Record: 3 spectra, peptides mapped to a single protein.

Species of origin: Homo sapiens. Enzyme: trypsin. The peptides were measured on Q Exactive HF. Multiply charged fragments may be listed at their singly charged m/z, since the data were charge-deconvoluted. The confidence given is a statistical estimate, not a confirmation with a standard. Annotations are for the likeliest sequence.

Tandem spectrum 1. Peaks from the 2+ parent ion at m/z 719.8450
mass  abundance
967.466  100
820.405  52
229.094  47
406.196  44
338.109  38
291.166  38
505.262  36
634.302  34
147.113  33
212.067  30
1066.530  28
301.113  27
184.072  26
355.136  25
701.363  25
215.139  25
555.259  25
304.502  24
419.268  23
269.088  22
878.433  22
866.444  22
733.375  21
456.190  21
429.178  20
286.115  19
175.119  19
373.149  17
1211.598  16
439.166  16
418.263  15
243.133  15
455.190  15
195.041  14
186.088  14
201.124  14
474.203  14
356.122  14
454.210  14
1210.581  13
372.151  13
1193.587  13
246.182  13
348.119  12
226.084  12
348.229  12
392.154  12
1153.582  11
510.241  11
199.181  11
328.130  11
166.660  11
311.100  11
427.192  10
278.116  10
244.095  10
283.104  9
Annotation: 147.11 [y1 +K] | 291.17 [y3 +GS] | 406.20 [y4 +D] | 505.26 [y5 +V] | 634.30 [y6 +E] | 733.38 [y7 +V] | 820.41 [y8 +S] | 967.47 [y9 +F] | 1066.53 [y10 +V] | 1153.58 [y11 +S] | 1210.58 [y12 +G] | 229.09 [b2 +NN] | 286.12 [b3 +G] | 373.15 [b4 +S] | 1193.59 [y12-NH3] | 212.07 [b2-NH3] | 269.09 [b3-NH3] | 355.14 [b4-H2O] | 356.12 [b4-NH3] | 454.21 [b5-H2O] | 455.19 [b5-NH3]
Top hit: NNGSVFSVEVDGSK
Confidence: 99%
Other possibilities: n/a

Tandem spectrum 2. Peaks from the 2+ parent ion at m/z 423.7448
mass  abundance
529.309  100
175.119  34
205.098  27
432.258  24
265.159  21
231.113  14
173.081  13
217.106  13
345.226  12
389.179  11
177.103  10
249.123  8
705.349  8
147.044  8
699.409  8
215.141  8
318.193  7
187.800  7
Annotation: 175.12 [y1 +R] | 345.23 [y3 +IG] | 432.26 [y4 +S] | 529.31 [y5 +P] | 265.16 [y5(2+)] | 699.41 [y7 +GL] | 205.10 [b2 +FG] | 177.10 [a2]
Top hit: FGLPSIGR
Confidence: 99%
Other possibilities: n/a

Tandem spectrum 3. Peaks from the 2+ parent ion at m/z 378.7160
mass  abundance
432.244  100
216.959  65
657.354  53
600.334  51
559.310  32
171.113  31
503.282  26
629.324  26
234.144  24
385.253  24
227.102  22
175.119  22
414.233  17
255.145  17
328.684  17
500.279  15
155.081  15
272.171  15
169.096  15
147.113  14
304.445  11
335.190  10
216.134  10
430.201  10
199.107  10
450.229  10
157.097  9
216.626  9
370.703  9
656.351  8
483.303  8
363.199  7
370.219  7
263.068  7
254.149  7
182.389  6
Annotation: 147.11 [y1 +K] | 234.14 [y2 +S] | 335.19 [y3 +T] | 432.24 [y4 +P] | 216.63 [y4(2+)] | 503.28 [y5 +A] | 600.33 [y6 +P] | 657.35 [y7 +G] | 157.10 [b2 +VG] | 254.15 [b3 +P] | 216.13 [y2-H2O] | 414.23 [y4-H2O] | 155.08 [int(GP)] | 169.10 [int(PA)] | 171.11 [int(PT-CO)] | 199.11 [int(PT)]
Top hit: VGPAPTSK
Confidence: 99%
Other possibilities: n/a

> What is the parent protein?
Propionyl-CoA carboxylase alpha chain, mitochondrial (PCCA, P05165).

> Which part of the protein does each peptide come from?
VGPAPTSK (112-119), FGLPSIGR (409-416), NNGSVFSVEVDGSK (576-589).

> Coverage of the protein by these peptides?
Coverage 4% (30/728 residues).